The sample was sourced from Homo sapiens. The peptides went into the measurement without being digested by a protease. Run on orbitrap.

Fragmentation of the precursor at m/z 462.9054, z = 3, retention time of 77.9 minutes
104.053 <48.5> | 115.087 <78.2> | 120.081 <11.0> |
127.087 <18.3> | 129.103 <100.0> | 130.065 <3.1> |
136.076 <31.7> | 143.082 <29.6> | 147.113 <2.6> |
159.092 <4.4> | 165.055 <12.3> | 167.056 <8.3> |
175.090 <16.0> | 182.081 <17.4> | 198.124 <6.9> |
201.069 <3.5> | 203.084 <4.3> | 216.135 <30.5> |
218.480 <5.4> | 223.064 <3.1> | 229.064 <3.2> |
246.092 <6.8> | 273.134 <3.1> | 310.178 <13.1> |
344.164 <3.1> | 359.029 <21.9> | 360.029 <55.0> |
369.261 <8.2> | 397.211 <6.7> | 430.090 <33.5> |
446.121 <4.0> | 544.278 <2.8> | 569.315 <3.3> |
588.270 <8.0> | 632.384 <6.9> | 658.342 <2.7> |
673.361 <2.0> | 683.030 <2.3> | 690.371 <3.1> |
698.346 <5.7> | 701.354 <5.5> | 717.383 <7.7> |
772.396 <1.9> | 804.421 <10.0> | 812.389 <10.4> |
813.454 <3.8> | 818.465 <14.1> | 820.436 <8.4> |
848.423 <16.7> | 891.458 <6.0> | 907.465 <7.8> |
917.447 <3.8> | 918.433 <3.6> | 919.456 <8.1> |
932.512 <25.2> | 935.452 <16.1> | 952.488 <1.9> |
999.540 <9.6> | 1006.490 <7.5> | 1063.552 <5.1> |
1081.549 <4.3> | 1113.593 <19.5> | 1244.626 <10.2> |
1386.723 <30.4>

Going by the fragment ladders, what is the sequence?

Precursor m/z 462.9054, charge 3+, neutral mass 1385.694 Da.

y ions read from the C-terminal end; the starting point is water plus a proton (19.018):
y1 182.081: +163.063 = Y
y2 310.178: +128.097 = K
y3 397.211: +87.033 = S
y4 544.278: +147.067 = F
y6 813.454: +269.176 = a gap that could be L/I + R
y7 999.540: +186.086 = W
y8 1113.593: +114.053 = N
y9 1244.626: +131.033 = M
End of the y ladder to MH+: 142.08 = possibly A + A

That gives [gap 142.08]MNW[gap 269.176]FSKY; these steps do not settle the rest.

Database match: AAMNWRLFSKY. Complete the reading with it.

AA accounts for the 142.08 gap (calc. 142.074).
RL accounts for the 269.176 gap (calc. 269.185).
Its calculated mass is 1385.691 Da, and the precursor gives 1385.694.

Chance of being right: 99%
Peak identities: imm M at 104.05; a2 at 115.09; imm F at 120.08; imm Y at 136.08; b2 at 143.08; imm W at 159.09; y1 at 182.08; y2 at 310.18; y3 at 397.21; y4 at 544.28; int(MNWR) at 588.27; y10^2 at 658.34; y6 at 813.45; y7 at 999.54; y8 at 1113.59; y9 at 1244.63